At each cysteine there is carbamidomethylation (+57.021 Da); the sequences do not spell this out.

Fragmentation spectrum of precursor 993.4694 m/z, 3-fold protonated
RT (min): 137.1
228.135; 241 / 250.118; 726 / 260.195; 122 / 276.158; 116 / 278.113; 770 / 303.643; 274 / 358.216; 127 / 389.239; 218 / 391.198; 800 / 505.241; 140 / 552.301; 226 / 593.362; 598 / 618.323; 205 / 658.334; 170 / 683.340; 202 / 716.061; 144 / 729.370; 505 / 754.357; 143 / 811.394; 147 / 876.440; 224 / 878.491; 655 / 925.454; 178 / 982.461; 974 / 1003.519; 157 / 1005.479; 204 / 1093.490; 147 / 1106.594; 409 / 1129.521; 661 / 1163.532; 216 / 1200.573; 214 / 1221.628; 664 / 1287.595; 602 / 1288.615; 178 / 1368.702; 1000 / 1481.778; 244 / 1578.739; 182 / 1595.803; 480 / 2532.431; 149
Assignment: KEDLTAAFESASQEALSAFGNGAMYLEK
Confidence: highly likely, 90%
Modified residues: none
Chemical formula: C130H200N32O46S
Theoretical neutral mass: 2977.4015 Da
Precursor error: -5.1 ppm
Matched intensity: 39%
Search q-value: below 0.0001
Taxon: Streptococcus mutans
Observed mass: 2977.386 Da
Fragment ions: 982.461 -> y9 | 1129.521 -> y10 | 1287.595 -> y12 | 729.370 -> b7 | 552.301 -> y4 | 876.440 -> b8 | 389.239 -> y3 | 1163.532 -> b11 | 1200.573 -> y11 | 1005.479 -> b9 | 683.340 -> y5 | 1578.739 -> b15 | 925.454 -> y8 | 658.334 -> b6 | 811.394 -> y7 | 754.357 -> b14++ | 276.158 -> y2
Likely also present: NYLNLFDIDGLDYGLIK [z=2] - 260.195 -> y2 | 278.113 -> b2 | 391.198 -> b3 | 505.241 -> b4 | 593.362 -> y5 | 618.323 -> b5 | 878.491 -> y8 | 1221.628 -> y11 | 1368.702 -> y12 | 1481.778 -> y13

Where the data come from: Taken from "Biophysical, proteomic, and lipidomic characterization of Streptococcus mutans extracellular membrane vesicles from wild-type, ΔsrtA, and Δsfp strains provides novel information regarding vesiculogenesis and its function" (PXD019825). The sample material stems from Streptococcus mutans serotype C. Recorded for this sample: material: cytoplasmic membrane; medium: Terleckyj defined medium; genotype: srtA deletion. Digestion protease: trypsin. Spectra from Q Exactive HF.